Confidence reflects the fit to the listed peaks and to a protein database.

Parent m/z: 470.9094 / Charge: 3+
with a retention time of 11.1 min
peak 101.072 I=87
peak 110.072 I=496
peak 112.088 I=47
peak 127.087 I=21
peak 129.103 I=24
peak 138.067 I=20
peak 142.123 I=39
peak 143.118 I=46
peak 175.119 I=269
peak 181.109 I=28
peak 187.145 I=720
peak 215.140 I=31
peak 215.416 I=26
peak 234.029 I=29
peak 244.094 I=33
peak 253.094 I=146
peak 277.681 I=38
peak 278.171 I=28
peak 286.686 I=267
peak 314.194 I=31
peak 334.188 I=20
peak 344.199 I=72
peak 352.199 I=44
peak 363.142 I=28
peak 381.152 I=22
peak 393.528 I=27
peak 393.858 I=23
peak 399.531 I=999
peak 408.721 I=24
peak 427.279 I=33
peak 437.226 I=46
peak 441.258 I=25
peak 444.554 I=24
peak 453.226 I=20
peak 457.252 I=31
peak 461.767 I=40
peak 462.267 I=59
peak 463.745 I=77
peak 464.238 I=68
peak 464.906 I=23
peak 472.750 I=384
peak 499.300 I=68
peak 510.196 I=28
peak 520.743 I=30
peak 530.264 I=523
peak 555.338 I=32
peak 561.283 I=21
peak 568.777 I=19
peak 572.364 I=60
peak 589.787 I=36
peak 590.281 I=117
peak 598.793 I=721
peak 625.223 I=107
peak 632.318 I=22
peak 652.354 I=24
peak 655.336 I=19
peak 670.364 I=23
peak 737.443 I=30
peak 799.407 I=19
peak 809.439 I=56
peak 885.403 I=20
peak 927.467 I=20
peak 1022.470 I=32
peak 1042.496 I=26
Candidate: TIHDQEDQLRR
Est. probability: 0.99
Modifications: none
Monoisotopic mass: 1409.7011 Da
Mass error: +3.7 ppm
Explained intensity: 85%
Neutral mass: 1409.706 Da
Fragment annotation:
399.531,y(9)^3
598.793,y(9)^2
187.145,a(2)
530.264,y(8)^2
110.072,imm H
472.750,y(7)^2
175.119,y(1)
286.686,y(4)^2
253.094,int HD
590.281,y(9)-NH3^2
101.072,imm Q
463.745,y(7)-H2O^2
344.199,y(5)^2
464.238,y(7)-NH3^2
572.364,y(4)
112.088,imm R-NH3
437.226,y(10)^3
352.199,b(3)
589.787,y(9)-H2O^2
244.094,int DQ
427.279,y(3)-NH3
555.338,y(4)-NH3
314.194,y(2)-NH3
215.140,b(2)
510.196,int HDQE
278.171,y(4)-NH3^2
1042.496,y(8)-NH3
408.721,y(6)^2
464.906,p-H2O^3
670.364,y(5)-NH3
381.152,int HDQ
334.188,b(3)-H2O
927.467,y(7)-NH3
799.407,y(6)-NH3
655.336,y(10)^2

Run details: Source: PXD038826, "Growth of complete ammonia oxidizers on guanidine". Biological source: Candidatus Nitrospira inopinata. Proteolysis was carried out with trypsin. MS instrument: Q Exactive HF | fragmentation: HCD.